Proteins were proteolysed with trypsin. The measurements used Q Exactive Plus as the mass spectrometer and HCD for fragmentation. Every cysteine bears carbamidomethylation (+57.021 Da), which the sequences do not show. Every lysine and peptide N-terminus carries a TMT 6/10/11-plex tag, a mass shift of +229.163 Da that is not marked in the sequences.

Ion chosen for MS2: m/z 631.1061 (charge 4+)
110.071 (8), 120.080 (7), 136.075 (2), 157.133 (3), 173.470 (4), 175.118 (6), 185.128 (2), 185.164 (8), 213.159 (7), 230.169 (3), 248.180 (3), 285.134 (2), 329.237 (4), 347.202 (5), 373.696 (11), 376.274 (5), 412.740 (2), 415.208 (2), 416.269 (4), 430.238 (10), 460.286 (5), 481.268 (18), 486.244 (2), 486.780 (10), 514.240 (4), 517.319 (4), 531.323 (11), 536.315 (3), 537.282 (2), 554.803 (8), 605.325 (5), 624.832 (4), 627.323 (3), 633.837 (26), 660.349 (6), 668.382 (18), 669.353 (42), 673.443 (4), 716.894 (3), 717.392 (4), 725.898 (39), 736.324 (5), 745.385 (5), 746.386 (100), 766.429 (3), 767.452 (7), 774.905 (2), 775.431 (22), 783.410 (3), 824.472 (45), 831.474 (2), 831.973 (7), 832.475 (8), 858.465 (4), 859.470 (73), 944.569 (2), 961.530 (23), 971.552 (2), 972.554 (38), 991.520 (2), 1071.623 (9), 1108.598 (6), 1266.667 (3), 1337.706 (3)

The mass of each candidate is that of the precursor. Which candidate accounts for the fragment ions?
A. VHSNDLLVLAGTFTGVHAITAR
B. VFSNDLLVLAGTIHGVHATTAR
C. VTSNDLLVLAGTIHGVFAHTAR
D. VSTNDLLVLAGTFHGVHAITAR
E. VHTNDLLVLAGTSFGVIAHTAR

Select D (VSTNDLLVLAGTFHGVHAITAR). Compare the matched b and y ions: 9 for A, 4 for B, 20 for C, 27 for D and 8 for E.

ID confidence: 0.99
Peaks accounted for: immonium H = 110.071; immonium F = 120.080; internal LA-CO = 157.133; y1+ = 175.118; internal LA = 185.128; internal LV-CO = 185.164; internal LV = 213.159; tag ion = 230.169; internal FH = 285.134; b1+ = 329.237; y3+ = 347.202; y8++ = 412.740; b2+ = 416.269; y4+ = 460.286; y9++ = 481.268; b3+ = 517.319; y5+ = 531.323; y10++ = 554.803; y11++ = 605.325; y12-H2O++ = 624.832; y12++ = 633.837; y13-H2O++ = 660.349; y6+ = 668.382; y13++ = 669.353; y14-H2O++ = 716.894; y14-H2O++ isotope = 717.392; y14++ = 725.898; b5+ = 746.386; y15-H2O++ = 766.429; y7+ = 767.452; y15++ = 775.431; y8+ = 824.472; a6+ = 831.474; y16++ = 831.973; y16++ isotope = 832.475; b6+ = 859.470; y9+ = 961.530; b7+ = 972.554; b8+ = 1071.623; y10+ = 1108.598; y12+ = 1266.667; y13+ = 1337.706